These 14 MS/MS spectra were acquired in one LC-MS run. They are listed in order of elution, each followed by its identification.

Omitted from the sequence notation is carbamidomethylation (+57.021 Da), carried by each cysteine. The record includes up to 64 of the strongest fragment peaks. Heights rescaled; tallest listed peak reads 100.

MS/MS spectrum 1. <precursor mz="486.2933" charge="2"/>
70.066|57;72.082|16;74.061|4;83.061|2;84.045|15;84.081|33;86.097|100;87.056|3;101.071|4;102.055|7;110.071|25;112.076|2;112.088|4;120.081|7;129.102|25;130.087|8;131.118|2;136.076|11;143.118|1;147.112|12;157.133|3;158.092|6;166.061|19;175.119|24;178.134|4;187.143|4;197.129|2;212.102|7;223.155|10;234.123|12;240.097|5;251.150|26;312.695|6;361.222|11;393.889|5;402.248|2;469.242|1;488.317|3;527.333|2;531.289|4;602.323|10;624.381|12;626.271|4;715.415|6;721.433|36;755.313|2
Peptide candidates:
1. LHPPGPVVR (95%)
What each peak is:
86.097: imm(L/I)
70.066: imm(P)
721.433: y7
251.150: b2
110.071: imm(H)
175.119: y1
72.082: imm(V)
624.381: y6
361.222: y7 2+
223.155: a2
312.695: y6 2+
158.092: y1-NH3
112.088: imm(R-NH3)
527.333: y5
197.129: PV internal

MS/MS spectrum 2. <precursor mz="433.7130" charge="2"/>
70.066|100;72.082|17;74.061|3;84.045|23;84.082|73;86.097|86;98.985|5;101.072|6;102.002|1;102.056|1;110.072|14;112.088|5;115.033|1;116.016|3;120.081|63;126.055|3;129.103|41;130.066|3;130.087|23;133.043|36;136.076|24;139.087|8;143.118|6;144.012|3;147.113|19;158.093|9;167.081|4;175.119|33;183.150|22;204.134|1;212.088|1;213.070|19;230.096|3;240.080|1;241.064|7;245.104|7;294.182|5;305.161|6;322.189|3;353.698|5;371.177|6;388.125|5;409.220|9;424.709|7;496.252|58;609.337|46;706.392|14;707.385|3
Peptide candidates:
1. CPLSSFR (99%)
What each peak is:
70.066: imm(P)
86.097: imm(L/I)
120.081: imm(F)
496.252: y4
609.337: y5
133.043: a1
175.119: y1
706.392: y6
158.093: y1-NH3
409.220: y3
424.709: parent-H2O 2+
305.161: y2-NH3
371.177: b3
353.698: y6 2+
112.088: imm(R-NH3)
230.096: a2
322.189: y2
240.080: b2-H2O

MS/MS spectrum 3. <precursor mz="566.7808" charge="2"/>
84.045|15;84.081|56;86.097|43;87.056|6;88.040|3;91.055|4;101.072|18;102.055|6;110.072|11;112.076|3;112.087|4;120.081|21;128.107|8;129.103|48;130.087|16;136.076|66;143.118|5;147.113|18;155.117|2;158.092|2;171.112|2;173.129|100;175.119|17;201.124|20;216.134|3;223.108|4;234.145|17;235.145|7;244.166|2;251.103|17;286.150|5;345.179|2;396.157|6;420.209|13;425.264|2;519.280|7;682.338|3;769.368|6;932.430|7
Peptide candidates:
1. TVYSYVGESK (99%)
What each peak is:
173.129: a2
136.076: imm(Y)
84.081: imm(K-NH3)
129.103: y1-H2O
201.124: b2
147.113: y1
234.145: y2
251.103: YS internal
130.087: y1-NH3
84.045: imm(E-H2O)
420.209: y4
932.430: y8
519.280: y5
102.055: imm(E)
769.368: y7
223.108: YS-CO internal
682.338: y6
216.134: y2-H2O
345.179: y3-H2O

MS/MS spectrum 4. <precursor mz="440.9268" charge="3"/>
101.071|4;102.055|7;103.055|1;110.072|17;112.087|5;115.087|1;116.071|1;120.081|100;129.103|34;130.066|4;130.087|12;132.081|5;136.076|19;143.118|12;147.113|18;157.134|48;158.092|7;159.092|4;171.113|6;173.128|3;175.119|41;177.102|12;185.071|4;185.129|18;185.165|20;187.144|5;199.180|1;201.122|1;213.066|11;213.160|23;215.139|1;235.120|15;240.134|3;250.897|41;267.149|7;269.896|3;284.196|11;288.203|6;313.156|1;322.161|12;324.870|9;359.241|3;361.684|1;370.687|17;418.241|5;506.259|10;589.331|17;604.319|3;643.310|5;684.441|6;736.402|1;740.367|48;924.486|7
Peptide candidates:
1. ALLVAIPHTTER (99%)
What each peak is:
740.367: y6
157.134: a2
175.119: y1
185.129: b2
110.072: imm(H)
370.687: y6 2+
322.161: y5 2+
284.196: LVA internal
506.259: y4
102.055: imm(E)
158.092: y1-NH3
924.486: y8
643.310: y5
112.087: imm(R-NH3)
361.684: y6-H2O 2+
313.156: y5-H2O 2+

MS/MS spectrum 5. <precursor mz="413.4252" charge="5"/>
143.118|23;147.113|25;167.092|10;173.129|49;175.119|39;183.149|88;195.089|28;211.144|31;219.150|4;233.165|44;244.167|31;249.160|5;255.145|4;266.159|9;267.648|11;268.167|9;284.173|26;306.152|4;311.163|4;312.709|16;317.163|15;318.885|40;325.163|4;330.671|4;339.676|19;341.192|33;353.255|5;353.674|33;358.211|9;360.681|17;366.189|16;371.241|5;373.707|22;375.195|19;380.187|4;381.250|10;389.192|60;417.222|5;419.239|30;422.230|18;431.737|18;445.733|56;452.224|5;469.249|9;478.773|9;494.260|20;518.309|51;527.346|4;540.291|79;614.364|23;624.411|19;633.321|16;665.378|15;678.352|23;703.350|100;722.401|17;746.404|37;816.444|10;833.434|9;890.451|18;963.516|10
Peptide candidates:
1. GSGGGRPHALPIFLYAQGHK (99%)
What each peak is:
703.350: y6
540.291: y5
389.192: b9 2+
445.733: b10 2+
341.192: y3
353.674: b8 2+
419.239: PHAL internal
284.173: y2
147.113: y1
494.260: b11 2+
890.451: b10
963.516: y8
816.444: y7
266.159: y2-H2O
469.249: y4
358.211: PIF internal
452.224: y4-NH3
380.187: b9-H2O 2+

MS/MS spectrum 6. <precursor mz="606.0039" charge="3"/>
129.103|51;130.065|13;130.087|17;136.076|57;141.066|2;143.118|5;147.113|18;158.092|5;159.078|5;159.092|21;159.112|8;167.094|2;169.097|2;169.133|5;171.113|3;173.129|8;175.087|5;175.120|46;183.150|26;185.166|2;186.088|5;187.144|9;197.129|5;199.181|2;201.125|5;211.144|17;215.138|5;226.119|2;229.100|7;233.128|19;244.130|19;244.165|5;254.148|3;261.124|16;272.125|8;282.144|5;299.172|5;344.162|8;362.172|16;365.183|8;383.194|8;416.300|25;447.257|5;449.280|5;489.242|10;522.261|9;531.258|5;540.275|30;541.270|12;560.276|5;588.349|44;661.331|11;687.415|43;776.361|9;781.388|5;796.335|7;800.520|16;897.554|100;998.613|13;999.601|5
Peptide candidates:
1. QGLTGTPYTPLVGDIKR (99%)
What each peak is:
897.554: y8
136.076: imm(Y)
175.120: y1
588.349: y5
687.415: y6
540.275: b6-H2O
183.150: PL-CO internal
416.300: y3
233.128: PY-CO internal
211.144: PL internal
362.172: TPY internal
261.124: PY internal
998.613: y9
541.270: b6-NH3
187.144: LT-CO internal
272.125: VGD internal
344.162: TPY-H2O internal
383.194: b4-NH3
449.280: y8 2+
197.129: LT-H2O internal
143.118: GL-CO internal
159.078: TG internal
215.138: LT internal
186.088: b2
282.144: b3-NH3
299.172: b3
158.092: a2
171.113: GL internal
141.066: TG-H2O internal

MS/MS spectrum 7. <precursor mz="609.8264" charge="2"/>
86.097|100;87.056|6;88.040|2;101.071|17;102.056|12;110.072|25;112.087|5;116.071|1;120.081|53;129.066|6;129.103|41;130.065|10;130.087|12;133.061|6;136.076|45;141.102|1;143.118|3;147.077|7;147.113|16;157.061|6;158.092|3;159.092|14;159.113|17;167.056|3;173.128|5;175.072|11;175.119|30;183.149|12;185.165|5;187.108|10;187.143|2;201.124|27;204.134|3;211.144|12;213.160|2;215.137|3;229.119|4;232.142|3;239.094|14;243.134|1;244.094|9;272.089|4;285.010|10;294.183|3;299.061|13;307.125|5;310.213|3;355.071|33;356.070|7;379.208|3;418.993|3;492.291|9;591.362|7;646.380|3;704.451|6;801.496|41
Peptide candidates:
1. SSDQPLVLFGR (99%)
What each peak is:
86.097: imm(L/I)
120.081: imm(F)
801.496: y7
175.119: y1
101.071: imm(Q)
175.072: b2
492.291: y4
147.077: a2
591.362: y5
157.061: b2-H2O
704.451: y6
112.087: imm(R-NH3)
272.089: b3-H2O
158.092: y1-NH3
379.208: y3
232.142: y2
310.213: PLV internal
88.040: imm(D)

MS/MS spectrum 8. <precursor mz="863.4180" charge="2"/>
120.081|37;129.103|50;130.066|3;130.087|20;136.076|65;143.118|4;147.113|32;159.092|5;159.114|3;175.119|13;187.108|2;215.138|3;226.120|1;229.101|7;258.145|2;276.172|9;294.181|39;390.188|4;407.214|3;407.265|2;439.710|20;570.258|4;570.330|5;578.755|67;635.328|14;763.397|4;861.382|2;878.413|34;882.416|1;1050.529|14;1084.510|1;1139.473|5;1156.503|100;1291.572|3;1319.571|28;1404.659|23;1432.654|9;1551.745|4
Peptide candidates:
1. [Acetyl]-AHRVEQDYDYLFK (99%)
What each peak is:
1156.503: b9
578.755: b9 2+
136.076: imm(Y)
129.103: y1-H2O
294.181: y2
120.081: imm(F)
878.413: b7
147.113: y1
1319.571: b10
1404.659: a11
439.710: b7 2+
130.087: y1-NH3
635.328: b5
276.172: y2-H2O
1432.654: b11
1139.473: b9-NH3
570.330: y4
390.188: b3-NH3
1291.572: a10
407.214: b3
407.265: y3
861.382: b7-NH3

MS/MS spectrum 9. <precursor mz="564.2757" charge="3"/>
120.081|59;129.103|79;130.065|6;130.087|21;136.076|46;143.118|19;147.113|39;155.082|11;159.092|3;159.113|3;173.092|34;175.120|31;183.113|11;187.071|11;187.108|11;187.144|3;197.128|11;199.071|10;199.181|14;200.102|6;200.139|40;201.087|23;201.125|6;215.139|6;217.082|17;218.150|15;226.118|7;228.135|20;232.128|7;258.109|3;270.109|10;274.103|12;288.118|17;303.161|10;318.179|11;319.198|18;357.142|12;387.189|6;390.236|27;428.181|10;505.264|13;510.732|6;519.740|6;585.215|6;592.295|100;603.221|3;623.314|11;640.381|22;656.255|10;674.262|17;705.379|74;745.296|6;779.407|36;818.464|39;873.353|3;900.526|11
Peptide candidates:
1. AEGESEAAQLISDATAK (99%)
What each peak is:
592.295: y6
129.103: y1-H2O
705.379: y7
200.139: y2-H2O
818.464: y8
147.113: y1
173.092: a2
390.236: y4
201.087: b2
130.087: y1-NH3
319.198: y3
288.118: SEA internal
217.082: ES internal
674.262: b7
218.150: y2
505.264: y5
274.103: GES internal
187.108: y4-NH3 2+
187.071: EG internal
656.255: b7-H2O
270.109: SEA-H2O internal
199.071: ES-H2O internal
387.189: ISDA internal
201.125: y2-NH3
200.102: AQ internal
585.215: b6-H2O
745.296: b8
603.221: b6
258.109: b3
873.353: b9

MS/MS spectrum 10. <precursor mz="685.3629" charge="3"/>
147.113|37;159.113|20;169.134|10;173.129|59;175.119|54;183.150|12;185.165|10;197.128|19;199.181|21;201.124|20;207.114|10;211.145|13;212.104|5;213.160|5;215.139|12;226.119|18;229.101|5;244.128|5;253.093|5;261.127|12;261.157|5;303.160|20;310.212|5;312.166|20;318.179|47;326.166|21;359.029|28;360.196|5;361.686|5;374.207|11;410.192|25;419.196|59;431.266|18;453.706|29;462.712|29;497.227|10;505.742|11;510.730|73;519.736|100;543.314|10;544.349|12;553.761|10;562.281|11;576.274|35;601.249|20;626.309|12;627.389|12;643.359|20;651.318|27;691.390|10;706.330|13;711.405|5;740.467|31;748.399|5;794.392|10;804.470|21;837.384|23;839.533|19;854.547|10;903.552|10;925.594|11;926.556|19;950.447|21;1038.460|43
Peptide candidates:
1. ELRDHADSNIVIM[Oxidation]LIGNK (99%)
What each peak is:
519.736: b9 2+
510.730: b9-H2O 2+
419.196: b7 2+
318.179: y3
1038.460: b9
147.113: y1
576.274: b10 2+
740.467: y7-CH4SO
453.706: b8-H2O 2+
462.712: b8 2+
651.318: b5
410.192: b7-H2O 2+
837.384: b7
326.166: b5 2+
804.470: y7
839.533: y8-CH4SO
431.266: y4
215.139: a2
627.389: y6-CH4SO
261.127: IM[Oxidation] internal
544.349: y5
691.390: y6
497.227: b4-NH3
185.165: IV-CO internal
213.160: IV internal
360.196: VIM[Oxidation] internal
253.093: DH internal
244.128: y2-NH3
361.686: b6 2+
261.157: y2

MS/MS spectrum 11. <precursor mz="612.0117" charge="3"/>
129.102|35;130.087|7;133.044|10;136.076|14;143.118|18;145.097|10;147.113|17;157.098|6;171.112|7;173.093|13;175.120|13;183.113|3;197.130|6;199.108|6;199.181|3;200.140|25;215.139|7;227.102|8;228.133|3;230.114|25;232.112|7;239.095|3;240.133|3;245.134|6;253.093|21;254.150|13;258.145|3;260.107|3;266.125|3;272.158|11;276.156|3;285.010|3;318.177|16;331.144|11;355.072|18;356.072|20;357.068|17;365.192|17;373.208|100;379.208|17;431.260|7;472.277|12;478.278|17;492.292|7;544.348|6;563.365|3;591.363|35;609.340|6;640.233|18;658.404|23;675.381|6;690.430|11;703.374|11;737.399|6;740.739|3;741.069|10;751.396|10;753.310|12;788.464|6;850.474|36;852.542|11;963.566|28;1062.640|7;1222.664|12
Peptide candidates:
1. VGITAGLCVLIQHVPEK (99%)
What each peak is:
373.208: y3
850.474: y7
129.102: a2
963.566: y8
230.114: TAG internal
147.113: y1
478.278: IQHV internal
365.192: QHV internal
379.208: IQH internal
472.277: y4
1222.664: y10
331.144: GLC internal
133.044: imm(C(cam))
130.087: y1-NH3
492.292: LIQH internal
1062.640: y9
157.098: b2
609.340: y5
737.399: y6
258.145: y2-H2O
276.156: y2

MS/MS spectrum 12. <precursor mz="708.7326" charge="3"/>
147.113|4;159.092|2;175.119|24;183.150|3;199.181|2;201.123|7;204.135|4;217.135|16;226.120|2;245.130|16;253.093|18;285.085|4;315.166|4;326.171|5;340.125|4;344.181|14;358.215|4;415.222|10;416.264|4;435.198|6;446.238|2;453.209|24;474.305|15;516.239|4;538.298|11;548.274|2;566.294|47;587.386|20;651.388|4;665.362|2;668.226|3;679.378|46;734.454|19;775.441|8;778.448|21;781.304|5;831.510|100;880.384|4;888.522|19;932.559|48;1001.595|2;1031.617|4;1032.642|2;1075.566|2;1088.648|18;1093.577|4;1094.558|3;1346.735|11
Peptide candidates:
1. HDSLILVGGGSGVTPFISVIR (99%)
What each peak is:
831.510: y7
932.559: y8
566.294: b5
679.378: b6
453.209: b4
175.119: y1
778.448: b7
587.386: y5
734.454: y6
1088.648: y10
253.093: b2
217.135: PF-CO internal
245.130: PF internal
474.305: y4
538.298: a5
1346.735: y14
201.123: SL internal
435.198: b4-H2O
340.125: b3
1031.617: y9
651.388: a6
358.215: PFI internal
665.362: y14-NH3 2+

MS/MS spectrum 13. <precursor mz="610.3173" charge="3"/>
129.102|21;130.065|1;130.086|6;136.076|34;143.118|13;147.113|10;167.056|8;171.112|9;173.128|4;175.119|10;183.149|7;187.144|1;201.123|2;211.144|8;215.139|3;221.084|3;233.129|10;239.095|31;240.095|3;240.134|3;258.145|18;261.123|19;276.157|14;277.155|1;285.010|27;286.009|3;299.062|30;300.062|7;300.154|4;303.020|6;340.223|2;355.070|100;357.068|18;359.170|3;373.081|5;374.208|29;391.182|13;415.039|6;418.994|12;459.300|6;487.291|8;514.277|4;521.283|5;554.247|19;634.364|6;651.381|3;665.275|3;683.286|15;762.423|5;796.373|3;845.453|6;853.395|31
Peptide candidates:
1. LPYIFQTLGLEYDEK (99%)
What each peak is:
136.076: imm(Y)
853.395: y7
374.208: b3
129.102: y1-H2O
554.247: y4
258.145: y2-H2O
683.286: y5
276.157: y2
391.182: y3
147.113: y1
487.291: b4
211.144: b2
183.149: a2
130.086: y1-NH3
634.364: b5
845.453: b7-H2O
459.300: a4
762.423: b6
300.154: GLE internal
665.275: y5-H2O
796.373: y6

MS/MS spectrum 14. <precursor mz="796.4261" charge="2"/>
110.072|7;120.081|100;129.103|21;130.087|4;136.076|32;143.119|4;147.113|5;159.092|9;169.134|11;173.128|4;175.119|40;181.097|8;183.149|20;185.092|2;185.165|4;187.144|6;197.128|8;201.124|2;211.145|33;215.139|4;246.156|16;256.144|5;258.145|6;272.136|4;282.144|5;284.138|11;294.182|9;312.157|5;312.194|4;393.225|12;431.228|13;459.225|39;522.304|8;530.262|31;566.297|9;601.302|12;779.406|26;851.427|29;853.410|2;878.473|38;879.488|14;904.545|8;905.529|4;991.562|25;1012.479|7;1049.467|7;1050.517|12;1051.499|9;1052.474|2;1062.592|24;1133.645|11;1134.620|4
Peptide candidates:
1. [Gln->pyro-Glu]-QSLFAALVQEYALR (99%)
What each peak is:
120.081: imm(F)
175.119: y1
459.225: b4
878.473: y7
136.076: imm(Y)
530.262: b5
779.406: y6
991.562: y8
1062.592: y9
431.228: y7-NH3 2+
601.302: b6
1133.645: y10
522.304: y4
312.157: b3
173.128: SL-CO internal
201.124: SL internal

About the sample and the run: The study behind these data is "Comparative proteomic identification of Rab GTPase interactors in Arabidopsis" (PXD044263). The sample analysed here came from Arabidopsis thaliana. Conditions of this sample: strain: Col-0; material: roots; treatment: naphthyl acetic acid; dose: 5 µM; time: 3 days after treatment (17 days growth); medium: 0.3x Murashige and Skoog, 1% sucrose, liquid; extract: anti-GFP co-immunoprecipitation of crosslinked microsomes. Proteins were digested with trypsin. Source instrument: Q Exactive.